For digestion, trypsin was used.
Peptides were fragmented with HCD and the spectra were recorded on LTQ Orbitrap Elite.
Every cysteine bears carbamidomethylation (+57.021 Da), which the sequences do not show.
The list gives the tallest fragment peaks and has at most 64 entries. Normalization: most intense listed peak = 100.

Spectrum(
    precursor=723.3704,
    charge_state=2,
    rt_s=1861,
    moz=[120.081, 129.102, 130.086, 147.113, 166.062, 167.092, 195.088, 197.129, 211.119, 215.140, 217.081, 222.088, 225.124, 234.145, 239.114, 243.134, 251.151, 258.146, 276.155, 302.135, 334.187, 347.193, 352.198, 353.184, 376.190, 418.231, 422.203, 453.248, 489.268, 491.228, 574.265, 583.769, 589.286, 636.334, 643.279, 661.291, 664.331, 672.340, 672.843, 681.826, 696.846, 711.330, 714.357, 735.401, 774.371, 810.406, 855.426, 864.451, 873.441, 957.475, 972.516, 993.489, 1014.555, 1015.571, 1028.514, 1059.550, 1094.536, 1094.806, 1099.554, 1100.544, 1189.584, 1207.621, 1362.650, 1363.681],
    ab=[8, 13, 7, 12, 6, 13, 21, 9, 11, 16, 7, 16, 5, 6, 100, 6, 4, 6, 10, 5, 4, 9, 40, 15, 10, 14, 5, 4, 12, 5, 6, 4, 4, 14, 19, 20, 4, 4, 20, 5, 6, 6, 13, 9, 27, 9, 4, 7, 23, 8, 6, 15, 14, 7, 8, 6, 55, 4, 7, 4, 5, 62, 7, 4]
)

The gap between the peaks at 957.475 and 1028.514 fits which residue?
For a gap of 71.039, the match is alanine (A), with residue mass 71.037.

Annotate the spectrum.
239.114 b2 | 1207.621 y11 | 1094.536 y10 | 352.198 b3 | 672.843 y12(2+) | 215.140 internal-LT | 993.489 y9 | 636.334 y6 | 418.231 y4 | 714.357 prec-H2O(2+) | 129.102 y1-H2O | 489.268 y5 | 147.113 y1 | 211.119 a2 | 376.190 internal-EVF | 276.155 y2 | 347.193 y3 | 197.129 internal-LT-H2O | 810.406 b7 | 735.401 y7 | 120.081 F immonium | 1028.514 b9 | 957.475 b8 | 1099.554 b10 | 130.086 y1-NH3 | 864.451 y8 | 258.146 y2-H2O | 711.330 b6 | 334.187 b3-H2O | 453.248 b4 | 664.331 y12-NH3(2+) | 251.151 internal-HL

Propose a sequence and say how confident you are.
THLTEEVFAAAEK, 99%

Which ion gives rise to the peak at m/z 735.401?
m/z 735.401 is y7: the last 7 residues (VFAAAEK), charge 1+.

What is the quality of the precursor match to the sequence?
Referenced to the computed m/z of 723.3672, the error is +4.5 ppm.